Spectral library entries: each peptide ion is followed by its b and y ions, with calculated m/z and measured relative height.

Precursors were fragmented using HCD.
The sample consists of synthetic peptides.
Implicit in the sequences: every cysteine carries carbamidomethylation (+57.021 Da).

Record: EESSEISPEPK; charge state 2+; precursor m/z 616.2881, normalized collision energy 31
[147.113, 13.1] y(1)
[244.166, 74.2] y(2)
[259.092, 28.9] b(2)
[346.124, 2.5] b(3)
[373.208, 4.0] y(3)
[433.157, 2.2] b(4)
[443.729, 2.0] y(8)++
[470.261, 50.4] y(4)
[557.293, 100.0] y(5)
[562.199, 3.2] b(5)
[670.377, 62.6] y(6)
[799.420, 30.4] y(7)
[886.452, 24.2] y(8)
[973.484, 53.5] y(9)

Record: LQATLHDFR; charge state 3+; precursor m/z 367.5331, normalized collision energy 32
[175.119, 14.7] y(1)
[242.150, 7.8] b(2)
[287.640, 50.7] y(4)++
[322.187, 100.0] y(2)
[344.182, 16.7] y(5)++
[394.706, 10.9] y(6)++
[430.225, 13.7] y(7)++
[437.214, 33.2] y(3)
[574.273, 49.0] y(4)
[687.357, 17.8] y(5)
[788.405, 14.4] y(6)
[859.442, 3.2] y(7)

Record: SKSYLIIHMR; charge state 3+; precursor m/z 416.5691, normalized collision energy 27
[175.119, 76.0] y(1)
[216.134, 27.2] b(2)
[222.113, 20.0] y(3)++
[278.655, 18.1] y(4)++
[306.159, 25.4] y(2)
[335.197, 9.6] y(5)++
[391.739, 23.5] y(6)++
[443.218, 92.5] y(3)
[473.271, 16.4] y(7)++
[516.787, 64.5] y(8)++
[537.294, 4.7] b(9)++
[556.302, 100.0] y(4)
[579.314, 33.8] b(5)
[580.834, 4.9] y(9)++
[669.386, 55.5] y(5)
[692.398, 16.7] b(6)
[782.471, 33.1] y(6)

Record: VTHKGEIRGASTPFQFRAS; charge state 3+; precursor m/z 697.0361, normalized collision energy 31
[106.050, 0.9] y(1)
[201.123, 6.2] b(2)
[338.182, 16.2] b(3)
[426.722, 9.1] y(7)++
[461.267, 2.1] b(8)++
[466.277, 7.8] b(4)
[477.246, 1.7] y(8)++
[480.257, 2.1] y(4)
[525.296, 3.0] b(10)++
[608.315, 4.7] y(5)
[619.336, 4.8] b(12)++
[652.341, 7.0] b(6)
[719.383, 25.9] y(13)++
[741.397, 1.7] b(14)++
[755.383, 2.3] y(6)
[783.905, 4.2] y(14)++
[805.426, 1.6] b(15)++
[812.416, 100.0] y(15)++
[852.436, 12.5] y(7)
[876.463, 75.3] y(16)++
[944.992, 21.9] y(17)++
[995.516, 4.4] y(18)++
[1040.516, 2.3] y(9)
[1168.575, 4.0] y(11)

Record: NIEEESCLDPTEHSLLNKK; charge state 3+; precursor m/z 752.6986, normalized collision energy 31
[147.113, 27.9] y(1)
[228.134, 85.7] b(2)
[275.208, 11.8] y(2)
[357.177, 27.1] b(3)
[389.251, 18.9] y(3)
[502.335, 13.4] y(4)
[583.830, 52.5] y(10)++
[615.419, 11.6] y(5)
[641.344, 29.0] y(11)++
[697.886, 14.2] y(12)++
[702.451, 15.1] y(6)
[777.901, 27.2] y(13)++
[821.417, 56.6] y(14)++
[839.510, 26.1] y(7)
[885.938, 30.2] y(15)++
[950.459, 41.0] y(16)++
[1014.981, 100.0] y(17)++
[1166.653, 92.0] y(10)
[1281.680, 32.3] y(11)

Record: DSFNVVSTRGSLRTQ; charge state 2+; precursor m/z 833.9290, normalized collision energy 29
[147.076, 2.0] y(1)
[203.066, 1.2] b(2)
[248.124, 3.8] y(2)
[350.135, 1.7] b(3)
[404.225, 0.7] y(3)
[459.759, 1.0] y(8)++
[464.178, 9.3] b(4)
[503.275, 1.4] y(9)++
[552.810, 2.0] y(10)++
[563.246, 8.6] b(5)
[602.344, 1.9] y(11)++
[604.341, 1.0] y(5)
[659.365, 1.5] y(12)++
[661.363, 6.6] y(6)
[662.314, 2.0] b(6)
[710.371, 12.6] b(13)++
[732.900, 2.2] y(13)++
[760.894, 8.7] b(14)++
[776.416, 100.0] y(14)++
[1005.544, 0.8] y(9)
[1006.495, 2.8] b(9)
[1150.549, 0.6] b(11)

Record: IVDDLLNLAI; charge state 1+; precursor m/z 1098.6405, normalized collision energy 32
[213.160, 26.3] b(2)
[328.187, 15.9] b(3)
[443.214, 100.0] b(4)
[556.298, 71.9] b(5)
[669.382, 20.7] b(6)
[783.425, 38.2] b(7)
[896.509, 40.6] b(8)
[967.546, 5.9] b(9)